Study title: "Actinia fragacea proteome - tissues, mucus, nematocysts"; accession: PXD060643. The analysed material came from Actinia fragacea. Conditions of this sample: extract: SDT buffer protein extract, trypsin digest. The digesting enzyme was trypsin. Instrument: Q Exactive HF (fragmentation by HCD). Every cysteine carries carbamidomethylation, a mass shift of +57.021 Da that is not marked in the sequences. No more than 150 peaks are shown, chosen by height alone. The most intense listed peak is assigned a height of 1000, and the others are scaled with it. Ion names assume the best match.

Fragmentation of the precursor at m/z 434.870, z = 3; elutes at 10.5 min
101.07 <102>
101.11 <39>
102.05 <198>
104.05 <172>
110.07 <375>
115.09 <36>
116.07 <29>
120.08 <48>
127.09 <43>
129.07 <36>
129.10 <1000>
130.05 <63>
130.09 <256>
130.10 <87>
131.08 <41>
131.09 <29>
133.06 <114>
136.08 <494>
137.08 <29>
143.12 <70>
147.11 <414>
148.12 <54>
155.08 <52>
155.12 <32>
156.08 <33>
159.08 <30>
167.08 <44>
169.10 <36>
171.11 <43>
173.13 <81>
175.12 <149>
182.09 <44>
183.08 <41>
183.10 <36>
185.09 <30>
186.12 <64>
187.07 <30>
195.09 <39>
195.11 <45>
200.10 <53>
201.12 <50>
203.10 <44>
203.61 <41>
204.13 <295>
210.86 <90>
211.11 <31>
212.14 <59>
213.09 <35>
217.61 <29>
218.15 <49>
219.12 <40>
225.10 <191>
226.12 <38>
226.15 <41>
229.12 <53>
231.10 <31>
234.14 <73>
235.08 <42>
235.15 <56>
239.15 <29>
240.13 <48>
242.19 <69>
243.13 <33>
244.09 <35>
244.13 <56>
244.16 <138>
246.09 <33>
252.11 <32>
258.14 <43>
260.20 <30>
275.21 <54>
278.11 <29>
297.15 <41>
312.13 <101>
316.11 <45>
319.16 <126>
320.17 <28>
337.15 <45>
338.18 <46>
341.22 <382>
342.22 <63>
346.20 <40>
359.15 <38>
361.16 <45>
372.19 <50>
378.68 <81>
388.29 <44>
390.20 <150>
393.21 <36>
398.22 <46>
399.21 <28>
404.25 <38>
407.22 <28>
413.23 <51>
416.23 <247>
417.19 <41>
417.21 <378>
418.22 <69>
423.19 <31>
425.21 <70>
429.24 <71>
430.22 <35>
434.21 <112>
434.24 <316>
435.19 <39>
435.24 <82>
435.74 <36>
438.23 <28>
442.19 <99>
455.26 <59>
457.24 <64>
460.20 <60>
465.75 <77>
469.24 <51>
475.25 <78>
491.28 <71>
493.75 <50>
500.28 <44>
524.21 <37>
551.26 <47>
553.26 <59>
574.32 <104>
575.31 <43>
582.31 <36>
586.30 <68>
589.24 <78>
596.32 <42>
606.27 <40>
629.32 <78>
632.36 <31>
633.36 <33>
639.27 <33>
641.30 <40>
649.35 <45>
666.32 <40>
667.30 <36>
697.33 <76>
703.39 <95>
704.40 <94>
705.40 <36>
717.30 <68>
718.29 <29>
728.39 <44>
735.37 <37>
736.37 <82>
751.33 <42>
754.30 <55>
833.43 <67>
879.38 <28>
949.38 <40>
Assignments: 129.10 y1-H2O, 147.11 y1, 341.22 y3, 130.09 y1-NH3, 102.05 E immonium, 104.05 M immonium, 244.16 y2, 101.07 Q immonium, 442.19 b4-H2O, 130.10 y1-H2O iso1, 589.24 b5, 697.33 y6-NH3, 717.30 b6, 586.30 y5, 342.22 y3 iso1, 460.20 b4, 455.26 y4, 244.13 b2, 148.12 y1 iso1, 171.11 y3^2, 226.15 y2-H2O, 101.11 a1, 226.12 b2-H2O, 359.15 b3, 131.09 y1-NH3 iso1, 438.23 y4-NH3
Suggested sequence: KDDTEQMNPPK [very strong]
Modified residues: none
Formula: C53H87N15O21S
Calculated mass: 1301.5922 Da
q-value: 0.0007
From protein: Myosin heavy chain, striated muscle-like isoform X1 (LOC116299520, A0A6P8IE54)
Measured neutral mass: 1301.588 Da
Order taken from the database: K1-D2